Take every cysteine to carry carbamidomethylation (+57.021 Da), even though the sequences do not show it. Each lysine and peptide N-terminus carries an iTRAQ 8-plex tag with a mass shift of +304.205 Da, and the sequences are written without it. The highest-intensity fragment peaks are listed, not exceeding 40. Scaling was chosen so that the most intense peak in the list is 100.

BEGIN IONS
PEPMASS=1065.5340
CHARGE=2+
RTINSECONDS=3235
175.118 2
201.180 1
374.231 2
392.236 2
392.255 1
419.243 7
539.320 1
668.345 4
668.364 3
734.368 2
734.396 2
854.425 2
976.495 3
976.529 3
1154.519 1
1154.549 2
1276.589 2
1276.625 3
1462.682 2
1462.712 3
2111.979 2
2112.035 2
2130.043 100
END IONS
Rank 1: SFEWGQDIESLDMLR
ID confidence: firm, 99%
Monoisotopic mass: 2129.0406 Da
Precursor error: +6.0 ppm
Bond coverage: 8 of 14
Source protein: Stress-response A/B barrel domain-containing protein (Ahy_A08g039458, A0A444Y7G3)
Protein's organism: Arachis hypogaea
Observed mass: 2129.053 Da
What each peak is: 175.118 is y1+, 392.255 is b1+, 419.243 is y3+, 539.320 is b2+, 668.364 is b3+, 734.396 is y6+, 854.425 is b4+, 976.529 is y8+, 1154.549 is b7+, 1276.625 is y11+, 1462.712 is y12+

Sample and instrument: This one is from Arachis hypogaea. Experimental condition: run type: fraction series; material: shell; extract: high-pH reversed-phase peptide fraction; itraq channels: mixed treatment conditions. The protease here was trypsin. Analysis was carried out on TripleTOF 5600.